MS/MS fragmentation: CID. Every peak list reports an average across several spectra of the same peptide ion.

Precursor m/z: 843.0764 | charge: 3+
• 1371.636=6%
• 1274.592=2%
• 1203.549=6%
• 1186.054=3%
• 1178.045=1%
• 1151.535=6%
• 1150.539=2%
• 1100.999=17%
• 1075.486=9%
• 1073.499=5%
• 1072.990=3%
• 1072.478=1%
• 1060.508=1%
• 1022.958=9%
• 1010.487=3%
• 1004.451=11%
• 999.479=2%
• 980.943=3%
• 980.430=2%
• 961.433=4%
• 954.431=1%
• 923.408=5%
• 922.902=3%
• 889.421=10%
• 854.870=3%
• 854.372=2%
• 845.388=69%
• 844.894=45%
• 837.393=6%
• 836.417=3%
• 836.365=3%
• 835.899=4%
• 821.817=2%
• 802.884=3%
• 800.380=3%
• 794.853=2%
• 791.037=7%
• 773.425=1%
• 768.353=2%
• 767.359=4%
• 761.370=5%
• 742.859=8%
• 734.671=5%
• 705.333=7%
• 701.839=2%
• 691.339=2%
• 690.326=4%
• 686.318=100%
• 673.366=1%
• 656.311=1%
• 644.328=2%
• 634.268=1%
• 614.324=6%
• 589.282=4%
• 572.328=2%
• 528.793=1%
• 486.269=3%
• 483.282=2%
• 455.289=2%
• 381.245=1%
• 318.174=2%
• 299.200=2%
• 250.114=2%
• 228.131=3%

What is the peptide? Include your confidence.
* GVAVGVSIHHVAC(cam)DDSSYTHFIR | 99%

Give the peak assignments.
b3 228.13, a6 455.29, b6 483.28, b11²⁺ 528.79, y4 572.33, b13²⁺ 644.33, y5 673.37, b14²⁺ 701.84, y20³⁺ 767.36, y21³⁺ 791.04, b16²⁺ 802.88, y6 836.42, p-NH3³⁺ 837.39, y14²⁺ 854.37, y14²⁺ isotope 854.87, y15²⁺ 922.90, y15²⁺ isotope 923.41, y8 1010.49, y17²⁺ 1022.96, y18²⁺ 1072.48, y19²⁺ 1101.00, y20²⁺ 1150.54, y21²⁺ 1186.05